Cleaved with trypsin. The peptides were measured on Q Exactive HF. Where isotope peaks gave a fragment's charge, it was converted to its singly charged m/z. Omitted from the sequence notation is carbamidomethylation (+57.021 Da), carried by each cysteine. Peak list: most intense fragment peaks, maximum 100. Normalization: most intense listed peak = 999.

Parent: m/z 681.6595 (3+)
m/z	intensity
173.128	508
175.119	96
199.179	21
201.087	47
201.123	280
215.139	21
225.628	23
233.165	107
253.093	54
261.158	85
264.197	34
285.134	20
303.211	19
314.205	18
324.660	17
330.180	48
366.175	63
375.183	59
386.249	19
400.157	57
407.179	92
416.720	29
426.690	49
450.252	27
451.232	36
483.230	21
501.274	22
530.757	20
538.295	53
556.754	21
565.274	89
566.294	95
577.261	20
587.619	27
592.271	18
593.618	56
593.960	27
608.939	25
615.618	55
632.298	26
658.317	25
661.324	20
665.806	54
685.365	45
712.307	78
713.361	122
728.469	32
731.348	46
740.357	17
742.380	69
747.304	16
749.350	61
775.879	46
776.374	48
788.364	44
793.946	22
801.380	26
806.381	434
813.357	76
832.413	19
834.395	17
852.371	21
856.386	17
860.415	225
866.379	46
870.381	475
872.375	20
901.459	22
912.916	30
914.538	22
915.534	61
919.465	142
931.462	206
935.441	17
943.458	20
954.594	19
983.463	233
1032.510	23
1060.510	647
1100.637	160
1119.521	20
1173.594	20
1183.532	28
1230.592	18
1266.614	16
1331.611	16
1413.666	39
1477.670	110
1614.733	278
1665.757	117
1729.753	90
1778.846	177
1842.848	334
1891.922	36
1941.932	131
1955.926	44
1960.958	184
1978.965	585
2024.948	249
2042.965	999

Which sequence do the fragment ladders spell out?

Precursor m/z 681.6595, charge 3+, neutral mass 2041.957 Da.

We read the y series from the C-terminus, starting from water plus a proton (19.018):
y1 175.119: +156.101 = R
y2 303.211: +128.092 = K
y3 450.252: +147.041 = M(+15.99)
y4 565.274: +115.022 = D
y5 712.307: +147.033 = M(+15.99)
y6 813.357: +101.050 = T
y7 870.381: +57.024 = G
y8 983.463: +113.082 = L/I
y10 1183.532: +200.069 = perhaps A + E (order unknown)
y12 1477.670: +294.138 = a mass that would fit F + F
y13 1614.733: +137.063 = H
y14 1729.753: +115.020 = D
y15 1842.848: +113.095 = L/I
y16 1955.926: +113.078 = L/I
From: last y ion; to: whole peptide (MH+); difference: 87.04 = S

b ions: N-terminus first, starting mass one proton (1.007):
b2 201.123: +200.116 = perhaps L/I + S, or T + V (order unknown)
b3 314.205: +113.082 = L/I
b5 566.294: +252.089 = perhaps D + H (order unknown)
b6 713.361: +147.067 = F
b7 860.415: +147.054 = F
b8 931.462: +71.047 = A
b9 1060.510: +129.048 = E
b10 1173.594: +113.084 = L/I

Sequence matched: SLLDHFFAELGTM(ox)DM(ox)KR (theoretical mass 2041.960 Da). Telling L from I takes more than these masses.

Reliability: 99%
Labelled peaks: parent at 2042.965, b9 at 1060.510, a2 at 173.128, y7 at 870.381, y7-CH4SO at 806.381, y15 at 1842.848, b2 at 201.123, y13 at 1614.733, y8 at 983.463, b7 at 860.415, b8 at 931.462, y15-CH4SO at 1778.846, y8-CH4SO at 919.465, b6 at 713.361, y14-CH4SO at 1665.757, y12 at 1477.670, y1 at 175.119, b5 at 566.294, y6++ at 407.179, y14 at 1729.753, y4 at 565.274, y5 at 712.307, y6 at 813.357, int(LDH) at 366.175, y6-CH4SO++ at 375.183, int(DHF) at 400.157, int(DH) at 253.093, y11++ at 665.806, a5 at 538.295, y7-H2O++ at 426.690, int(AE) at 201.087, a6 at 685.365, y16 at 1955.926, b14-H2O++ at 788.364, y16-CH4SO at 1891.922, y15-H2O++ at 912.916, y10 at 1183.532, y3 at 450.252, y3++ at 225.628, a9 at 1032.510, y4-CH4SO at 501.274, y7-H2O at 852.371, y9++ at 556.754, y8-H2O++ at 483.230, b9++ at 530.757, y14+++ at 577.261, b10 at 1173.594, int(HF) at 285.134, y3-CH4SO at 386.249, y2 at 303.211, y10++ at 592.271, b3 at 314.205, b11 at 1230.592, y14-H2O++ at 856.386, y11-CH4SO at 1266.614